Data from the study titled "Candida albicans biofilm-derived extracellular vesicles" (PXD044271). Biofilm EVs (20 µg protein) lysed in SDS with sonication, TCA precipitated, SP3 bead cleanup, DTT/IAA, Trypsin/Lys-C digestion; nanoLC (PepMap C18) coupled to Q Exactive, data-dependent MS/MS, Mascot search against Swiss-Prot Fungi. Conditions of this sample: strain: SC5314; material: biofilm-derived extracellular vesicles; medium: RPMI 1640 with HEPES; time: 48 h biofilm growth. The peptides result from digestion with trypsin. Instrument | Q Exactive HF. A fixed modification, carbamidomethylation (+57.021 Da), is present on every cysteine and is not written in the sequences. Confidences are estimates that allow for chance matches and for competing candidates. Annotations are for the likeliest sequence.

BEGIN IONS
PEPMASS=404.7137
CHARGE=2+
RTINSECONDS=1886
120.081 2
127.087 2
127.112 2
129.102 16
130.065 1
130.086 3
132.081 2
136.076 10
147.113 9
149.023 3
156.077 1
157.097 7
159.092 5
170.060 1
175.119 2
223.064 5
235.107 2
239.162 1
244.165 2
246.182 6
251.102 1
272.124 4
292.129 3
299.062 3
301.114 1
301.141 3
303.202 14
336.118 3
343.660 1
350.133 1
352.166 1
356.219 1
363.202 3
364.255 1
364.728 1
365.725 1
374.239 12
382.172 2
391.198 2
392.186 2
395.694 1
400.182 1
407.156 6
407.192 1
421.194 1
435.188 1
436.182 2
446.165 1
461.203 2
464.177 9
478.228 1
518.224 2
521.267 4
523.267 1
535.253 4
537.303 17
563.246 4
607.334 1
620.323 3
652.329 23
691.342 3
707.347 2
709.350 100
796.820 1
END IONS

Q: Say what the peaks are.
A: y7 709.35 | y6 652.33 | y5 537.30 | a2 129.10 | y3 303.20 | y4 374.24 | imm. Y 136.08 | y1 147.11 | b2 157.10 | internal GDYA 407.16 | y2 246.18 | a6 535.25 | b6 563.25 | b3 272.12 | y7-H2O 691.34 | y1-NH3 130.09 | internal GDY 336.12 | internal YAG 292.13 | internal YA 235.11 | internal YAGV 391.20 | internal DYA 350.13 | b4 435.19 | a4 407.19

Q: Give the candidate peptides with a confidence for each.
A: VGDYAGVK (99%)

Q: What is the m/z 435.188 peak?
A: The peak at m/z 435.188 is assigned to b4, which represents the first 4 residues (VGDY), charge 1+.

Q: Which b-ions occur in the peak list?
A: b2, b3, b4 and b6.